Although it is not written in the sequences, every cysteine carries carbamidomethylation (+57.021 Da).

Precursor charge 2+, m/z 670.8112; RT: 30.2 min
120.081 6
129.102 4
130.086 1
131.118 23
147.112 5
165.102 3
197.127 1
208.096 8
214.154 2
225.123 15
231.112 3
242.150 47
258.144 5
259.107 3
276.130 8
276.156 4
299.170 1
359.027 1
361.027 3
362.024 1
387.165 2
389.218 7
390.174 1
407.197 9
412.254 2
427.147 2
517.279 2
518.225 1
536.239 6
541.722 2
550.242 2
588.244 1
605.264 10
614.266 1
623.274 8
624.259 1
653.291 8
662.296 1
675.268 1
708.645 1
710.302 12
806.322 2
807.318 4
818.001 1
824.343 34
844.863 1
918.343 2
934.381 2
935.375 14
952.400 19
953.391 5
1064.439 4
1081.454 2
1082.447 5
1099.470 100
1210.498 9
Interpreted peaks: 120.08 [imm(F)], 129.10 [y1-18], 130.09 [y1-17], 147.11 [y1], 214.15 [a2], 225.12 [b2-17], 242.15 [b2], 258.14 [y2-18], 276.16 [y2], 389.22 [b3], 390.17 [y3-17], 407.20 [y3], 517.28 [b4], 518.23 [y4-18], 536.24 [y4], 541.72 [y9-17^2+], 550.24 [y9^2+], 605.26 [y5-18], 614.27 [y10^2+], 623.27 [y5], 662.30 [precursor-17^2+], 710.30 [y6], 806.32 [y7-18], 807.32 [y7-17], 824.34 [y7], 934.38 [y8-18], 935.38 [y8-17], 952.40 [y8], 1081.45 [y9-18], 1082.45 [y9-17], 1099.47 [y9], 1210.50 [y10-17]
Candidate peptides:
1. LQFQNSSEMEK [99%]
Mods: none
Intensity explained: 79%
Taxon: Homo sapiens
Observed mass: 1339.608 Da
Residues the ladder does not order: none

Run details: The material is from Homo sapiens. Fragmentation by HCD.